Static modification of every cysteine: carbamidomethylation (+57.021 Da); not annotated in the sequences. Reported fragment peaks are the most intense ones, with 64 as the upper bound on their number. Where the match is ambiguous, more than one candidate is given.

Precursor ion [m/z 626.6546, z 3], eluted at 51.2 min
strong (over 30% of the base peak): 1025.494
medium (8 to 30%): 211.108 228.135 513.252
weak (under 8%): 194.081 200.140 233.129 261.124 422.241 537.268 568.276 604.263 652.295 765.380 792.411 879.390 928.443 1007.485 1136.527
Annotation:
- y15^2, 792.411
Rank 1: FFGEGTKKMGLAFESTK - 60%
Neutral mass: 1876.942 Da
Probably mixed in: VQPYLDDFQK, charge 2, m/z 626.81; its peaks: b2 228.135, y3 422.241, y4 537.268, y5 652.295, y6 765.380, y7 928.443, y8 1025.494

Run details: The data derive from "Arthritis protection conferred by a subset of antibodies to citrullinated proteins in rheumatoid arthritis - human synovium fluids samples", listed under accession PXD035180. Sample origin: Homo sapiens. Conditions of this sample: material: synovial fluid, immunoprecipitated; clinical group: rheumatoid arthritis. Proteins were digested with trypsin. How were the spectra acquired? On Orbitrap Fusion Lumos, using HCD.